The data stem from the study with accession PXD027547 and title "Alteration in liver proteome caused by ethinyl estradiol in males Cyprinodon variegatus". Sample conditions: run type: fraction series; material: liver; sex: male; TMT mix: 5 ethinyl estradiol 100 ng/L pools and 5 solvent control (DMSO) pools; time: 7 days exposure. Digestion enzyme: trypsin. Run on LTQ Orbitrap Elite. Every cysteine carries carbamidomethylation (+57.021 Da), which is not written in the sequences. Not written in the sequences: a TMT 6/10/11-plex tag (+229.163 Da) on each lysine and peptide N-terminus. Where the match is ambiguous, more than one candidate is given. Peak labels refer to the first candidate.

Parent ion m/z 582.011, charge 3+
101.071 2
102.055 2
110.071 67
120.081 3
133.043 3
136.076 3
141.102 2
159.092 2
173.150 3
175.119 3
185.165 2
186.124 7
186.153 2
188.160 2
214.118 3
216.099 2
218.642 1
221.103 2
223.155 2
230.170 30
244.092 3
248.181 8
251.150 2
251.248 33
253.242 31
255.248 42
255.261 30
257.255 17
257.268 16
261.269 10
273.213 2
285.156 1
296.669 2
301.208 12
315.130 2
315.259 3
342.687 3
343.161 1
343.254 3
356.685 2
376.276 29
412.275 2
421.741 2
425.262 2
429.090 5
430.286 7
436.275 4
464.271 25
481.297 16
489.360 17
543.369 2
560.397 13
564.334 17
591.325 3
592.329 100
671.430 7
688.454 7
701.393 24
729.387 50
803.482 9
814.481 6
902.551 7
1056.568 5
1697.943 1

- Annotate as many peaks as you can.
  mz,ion
101.071,immonium Q
110.071,immonium H
136.076,immonium Y
216.099,DQ-CO internal
223.155,HL-CO internal
230.170,whole tag
244.092,DQ internal
251.150,HL internal
273.213,a(1)
301.208,b(1)
315.130,DQA internal
343.161,VDQ internal
356.685,b(4)-NH3^2
376.276,y(1)
421.741,b(5)^2
436.275,a(2)
464.271,b(2)
489.360,y(2)
543.369,y(3)-NH3
560.397,y(3)
564.334,a(3)
592.329,b(3)
671.430,y(4)-NH3
688.454,y(4)
701.393,a(4)
729.387,b(4)
803.482,y(5)
902.551,y(6)
1056.568,b(7)

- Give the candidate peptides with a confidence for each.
    AYQHLVDQAIK, almost certain, 99%